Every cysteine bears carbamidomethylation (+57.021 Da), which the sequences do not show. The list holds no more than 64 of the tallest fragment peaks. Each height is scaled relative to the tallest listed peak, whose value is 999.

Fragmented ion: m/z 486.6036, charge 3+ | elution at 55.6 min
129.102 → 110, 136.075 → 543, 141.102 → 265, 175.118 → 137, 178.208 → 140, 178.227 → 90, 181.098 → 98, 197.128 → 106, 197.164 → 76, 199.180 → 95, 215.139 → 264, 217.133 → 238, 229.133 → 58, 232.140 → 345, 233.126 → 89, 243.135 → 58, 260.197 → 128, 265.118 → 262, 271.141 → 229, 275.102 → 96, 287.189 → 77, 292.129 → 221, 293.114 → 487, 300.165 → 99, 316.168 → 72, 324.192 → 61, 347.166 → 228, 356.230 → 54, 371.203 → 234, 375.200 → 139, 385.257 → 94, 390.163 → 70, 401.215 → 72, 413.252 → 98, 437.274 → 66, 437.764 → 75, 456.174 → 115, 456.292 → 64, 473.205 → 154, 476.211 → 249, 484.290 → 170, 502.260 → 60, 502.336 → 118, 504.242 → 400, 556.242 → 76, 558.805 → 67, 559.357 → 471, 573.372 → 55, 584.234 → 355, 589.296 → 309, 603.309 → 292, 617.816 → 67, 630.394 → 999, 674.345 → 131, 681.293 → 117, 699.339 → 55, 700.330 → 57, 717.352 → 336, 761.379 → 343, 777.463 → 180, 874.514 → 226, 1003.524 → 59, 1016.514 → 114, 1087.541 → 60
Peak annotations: y1 = 175.118, y3 = 375.200, y4 = 504.242, y5 = 603.309, y6 = 674.345, y7 = 761.379, y8 = 1003.524, y8++ = 502.260, y9++ = 558.805, b2 = 243.135, b3-H2O = 324.192, b4-H2O = 437.274, a2 = 215.139
Peptide call: ELVLK(gg)SAVEAER
Confidence: secure
Other candidates: none close
Modified residues: a diglycine remnant of ubiquitin on K5 | Chemical formula: C62H108N18O22 | Error: +0.3 ppm | Explained intensity: 18% | Source protein: Dolichyl-diphosphooligosaccharide--protein glycosyltransferase subunit 1 (RPN1, P04843) | Residues: 560-571 | Taxon: Homo sapiens | Precursor neutral mass: 1456.789 Da | Residues whose order the peaks leave open: E1-L2, A10-E11

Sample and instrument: Sampled organism(s): Homo sapiens. Digestion was done with trypsin. The instrument was Orbitrap Fusion Lumos, and the fragmentation method was HCD.